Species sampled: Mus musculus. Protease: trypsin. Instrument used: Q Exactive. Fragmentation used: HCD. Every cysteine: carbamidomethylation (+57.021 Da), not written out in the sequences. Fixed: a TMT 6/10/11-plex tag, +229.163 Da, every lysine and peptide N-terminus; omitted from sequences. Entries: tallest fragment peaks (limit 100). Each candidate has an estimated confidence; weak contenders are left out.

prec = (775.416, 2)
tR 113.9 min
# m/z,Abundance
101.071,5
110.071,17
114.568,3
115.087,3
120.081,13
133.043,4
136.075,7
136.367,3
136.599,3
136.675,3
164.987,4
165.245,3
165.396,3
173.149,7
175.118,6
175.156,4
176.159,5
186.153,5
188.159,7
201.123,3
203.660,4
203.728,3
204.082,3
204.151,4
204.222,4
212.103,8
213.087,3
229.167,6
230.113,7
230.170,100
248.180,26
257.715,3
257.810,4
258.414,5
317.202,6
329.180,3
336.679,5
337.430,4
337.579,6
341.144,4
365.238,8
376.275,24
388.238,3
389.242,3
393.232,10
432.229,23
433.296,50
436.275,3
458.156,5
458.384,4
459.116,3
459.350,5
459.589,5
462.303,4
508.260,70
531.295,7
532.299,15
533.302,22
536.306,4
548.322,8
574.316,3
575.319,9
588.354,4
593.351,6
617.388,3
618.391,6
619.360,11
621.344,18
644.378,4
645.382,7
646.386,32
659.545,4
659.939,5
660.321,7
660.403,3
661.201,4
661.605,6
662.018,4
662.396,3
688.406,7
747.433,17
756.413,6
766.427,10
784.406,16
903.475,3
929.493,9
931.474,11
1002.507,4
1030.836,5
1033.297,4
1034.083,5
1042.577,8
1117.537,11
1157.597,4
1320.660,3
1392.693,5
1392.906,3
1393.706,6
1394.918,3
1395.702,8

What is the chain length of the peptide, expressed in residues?
Length: 9 residues.

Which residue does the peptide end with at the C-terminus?
K = lysine.

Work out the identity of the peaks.
120.081 is imm(F) | 136.075 is imm(Y) | 230.170 is cleaved tag | 365.238 is a1 | 376.275 is y1 | 393.232 is b1 | 433.296 is y2 | 508.260 is b2 | 531.295 is y3-NH3 | 548.322 is y3 | 593.351 is a3 | 619.360 is y4 | 621.344 is b3 | 756.413 is a4 | 766.427 is y5 | 784.406 is b4 | 903.475 is a5 | 929.493 is y6 | 931.474 is b5 | 1002.507 is b6 | 1042.577 is y7 | 1117.537 is b7 | 1157.597 is y8

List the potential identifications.
YDIYFADGK
Confidence: 99%
Other candidates: nothing close

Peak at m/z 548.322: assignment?
Identity of m/z 548.322: y3 - the last 3 residues (DGK), charge 1+.